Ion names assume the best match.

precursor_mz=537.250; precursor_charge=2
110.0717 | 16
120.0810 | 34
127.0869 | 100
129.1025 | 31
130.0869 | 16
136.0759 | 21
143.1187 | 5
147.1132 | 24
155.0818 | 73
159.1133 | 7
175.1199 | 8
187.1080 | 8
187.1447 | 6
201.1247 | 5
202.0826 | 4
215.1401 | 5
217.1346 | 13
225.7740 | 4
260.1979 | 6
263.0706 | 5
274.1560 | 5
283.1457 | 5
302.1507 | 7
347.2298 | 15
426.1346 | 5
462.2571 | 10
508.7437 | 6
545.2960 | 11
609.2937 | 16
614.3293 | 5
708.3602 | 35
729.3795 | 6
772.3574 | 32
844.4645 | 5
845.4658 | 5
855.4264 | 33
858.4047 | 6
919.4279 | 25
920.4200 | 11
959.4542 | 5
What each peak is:
  147.1132 y1 +K
  260.1979 y2 +L
  347.2298 y3 +S
  462.2571 y4 +D
  609.2937 y5 +M(+15.99)
  772.3574 y6 +Y
  919.4279 y7 +F
  508.7437 y8(2+) +P
  155.0818 b2 +GP
  302.1507 b3 +F
  129.1025 y1-H2O
  130.0869 y1-NH3
  545.2960 y5-CH4SO
  708.3602 y6-CH4SO
  855.4264 y7-CH4SO
  127.0869 a2
  274.1560 a3
  201.1247 int. SL
  263.0706 int. M(+15.99)D
  426.1346 int. YM(+15.99)D
  120.0810 Imm-F
  136.0759 Imm-Y
Potential peptides:
* GPFYM(+15.99)DSLK [confident, 99%]
Elemental formula: C49H72N10O15S
Bond coverage: 8 of 8
Precursor neutral mass: 1072.485 Da

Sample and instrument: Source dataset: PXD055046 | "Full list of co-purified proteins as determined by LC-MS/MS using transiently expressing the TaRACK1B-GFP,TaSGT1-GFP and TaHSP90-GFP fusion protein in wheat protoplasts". Sampled organism(s): Triticum aestivum. Protoplasts harvested 16 h after transfection, lysed, immunoprecipitated on beads, glycine elution; SDS lysis, overnight trypsin digestion, C18 desalting; nanoLC (Easy nLC) Q Exactive LC-MS/MS, data-dependent acquisition. The sample: material: protoplasts; genotype: transient expression of TaSGT1-GFP; treatment: bait TaSGT1-GFP; time: 16 h after transfection; extract: immunoprecipitation eluate. Digestion was done with trypsin. Fragmentation method: HCD.